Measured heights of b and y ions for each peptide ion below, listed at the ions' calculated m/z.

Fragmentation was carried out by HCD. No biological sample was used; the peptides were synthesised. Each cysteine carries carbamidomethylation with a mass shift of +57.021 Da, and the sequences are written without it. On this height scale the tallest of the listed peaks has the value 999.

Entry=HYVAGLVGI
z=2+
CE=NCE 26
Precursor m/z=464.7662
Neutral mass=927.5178
Mass;RA;annotation
132.102;320;y1
189.123;839;y2
288.192;100;y3
301.130;80;b2
321.174;40;b6++
370.708;50;b7++
399.219;20;b8++
400.198;70;b3
471.235;50;b4
528.257;150;b5
641.341;999;b6
740.409;699;b7
797.430;340;b8
END

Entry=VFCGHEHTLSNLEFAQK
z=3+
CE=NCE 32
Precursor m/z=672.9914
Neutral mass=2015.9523
Mass;RA;annotation
147.113;490;y1
247.144;569;b2
275.171;440;y2
346.208;529;y3
407.175;150;b3
434.182;200;b7++
484.706;519;b8++
493.277;739;y4
541.248;150;b9++
584.764;130;b10++
601.255;50;b5
622.320;509;y5
641.785;280;b11++
644.338;70;y11++
698.327;210;b12++
708.859;60;y12++
730.298;130;b6
735.404;290;y6
762.849;220;b13++
777.389;170;y13++
805.900;360;y14++
836.383;90;b14++
849.446;320;y7
867.357;220;b7
885.915;999;y15++
936.479;889;y8
959.449;470;y16++
968.404;140;b8
1049.563;250;y9
1081.488;50;b9
1150.610;190;y10
1287.669;160;y11
1416.712;60;y12
END

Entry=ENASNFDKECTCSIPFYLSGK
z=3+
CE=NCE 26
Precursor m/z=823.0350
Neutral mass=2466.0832
Mass;RA;annotation
244.093;217;b2
291.166;87;y3
315.130;43;b3
404.250;43;y4
406.221;261;y7++
567.314;43;y5
811.435;999;y7
845.402;43;y14++
902.916;87;y15++
924.519;43;y8
976.450;87;y16++
1011.551;130;y9
1033.472;130;y17++
1076.988;174;y18++
1112.506;87;y19++
1171.582;43;y10
END

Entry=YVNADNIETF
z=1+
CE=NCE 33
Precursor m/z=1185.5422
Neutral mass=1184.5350
Mass;RA;annotation
166.086;130;y1
263.139;699;b2
267.134;110;y2
377.182;999;b3
448.219;310;b4
563.246;529;b5
677.289;320;b6
738.330;20;y6
790.373;210;b7
919.416;20;b8
END

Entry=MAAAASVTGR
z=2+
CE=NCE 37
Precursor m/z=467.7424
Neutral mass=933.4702
Mass;RA;annotation
175.119;200;y1
203.085;869;b2
232.140;70;y2
274.122;629;b3
333.188;200;y3
345.159;60;b4
432.257;170;y4
519.289;639;y5
590.326;879;y6
661.363;659;y7
732.400;999;y8
803.437;509;y9
END

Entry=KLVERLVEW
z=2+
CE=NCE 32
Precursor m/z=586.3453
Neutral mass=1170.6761
Mass;RA;annotation
205.097;210;y1
242.186;80;b2
313.703;10;b5++
334.140;40;y2
341.255;40;b3
370.245;20;b6++
419.779;60;b7++
470.297;80;b4
484.300;200;b8++
626.398;30;b5
702.393;80;y5
739.482;60;b6
831.436;240;y6
838.551;220;b7
930.504;999;y7
967.594;230;b8
1043.588;749;y8
END

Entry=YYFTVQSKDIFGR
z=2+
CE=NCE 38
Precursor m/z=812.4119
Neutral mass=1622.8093
Mass;RA;annotation
175.119;220;y1
232.140;150;y2
327.134;919;b2
379.209;270;y3
411.727;20;y7++
474.202;110;b3
475.756;50;y8++
492.293;999;y4
525.291;70;y9++
575.250;70;b4
575.814;90;y10++
607.320;340;y5
649.349;90;y11++
735.415;240;y6
822.447;809;y7
950.505;739;y8
1049.574;519;y9
1150.621;569;y10
1297.690;390;y11
1460.753;30;y12
END

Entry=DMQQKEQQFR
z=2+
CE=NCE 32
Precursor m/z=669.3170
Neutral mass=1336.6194
Mass;RA;annotation
175.119;260;y1
247.075;320;b2
322.187;150;y2
375.133;310;b3
450.246;250;y3
503.192;140;b4
546.283;130;y8++
578.305;480;y4
611.803;480;y9++
707.347;779;y5
760.329;160;b6
835.442;999;y6
963.501;689;y7
1091.559;230;y8
END